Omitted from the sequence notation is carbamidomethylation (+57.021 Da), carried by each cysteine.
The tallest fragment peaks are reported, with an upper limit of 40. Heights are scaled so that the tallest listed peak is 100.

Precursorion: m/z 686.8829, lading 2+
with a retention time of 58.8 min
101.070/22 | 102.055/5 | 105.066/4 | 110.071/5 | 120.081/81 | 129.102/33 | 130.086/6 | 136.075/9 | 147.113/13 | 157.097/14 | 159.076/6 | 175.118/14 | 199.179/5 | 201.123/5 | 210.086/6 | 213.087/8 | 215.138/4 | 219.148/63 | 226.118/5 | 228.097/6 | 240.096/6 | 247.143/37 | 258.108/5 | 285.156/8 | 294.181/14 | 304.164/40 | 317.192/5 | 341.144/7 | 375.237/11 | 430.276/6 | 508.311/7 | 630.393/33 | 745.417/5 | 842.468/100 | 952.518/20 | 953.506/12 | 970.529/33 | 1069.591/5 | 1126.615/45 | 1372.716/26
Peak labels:
* 101.07 = imm. Q
* 120.08 = imm. F
* 129.10 = int(VG-CO)
* 157.10 = int(VG)
* 175.12 = y1
* 201.12 = int(SL)
* 213.09 = int(PD)
* 219.15 = a2
* 226.12 = int(QP)
* 247.14 = b2
* 285.16 = int(GVQ)
* 304.16 = b3
* 317.19 = y3
* 341.14 = int(QPD)
* 430.28 = y4
* 630.39 = y6
* 745.42 = y7
* 842.47 = y8
* 952.52 = y9-H2O
* 953.51 = y9-NH3
* 970.53 = y9
* 1069.59 = y10
* 1126.62 = y11
Leading candidate: FVGVQPDSLLAAR
Confidence: near certain
Mods: none
Precursor mass error: +0.1 ppm
Matched intensity: 81%
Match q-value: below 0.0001

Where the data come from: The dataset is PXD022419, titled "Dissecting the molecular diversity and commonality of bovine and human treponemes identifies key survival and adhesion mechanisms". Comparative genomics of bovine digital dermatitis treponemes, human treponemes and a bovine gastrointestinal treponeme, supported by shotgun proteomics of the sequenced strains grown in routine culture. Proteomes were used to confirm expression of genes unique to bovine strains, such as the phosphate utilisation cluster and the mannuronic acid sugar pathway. Protease used: trypsin. Mass spectrometer: Q Exactive.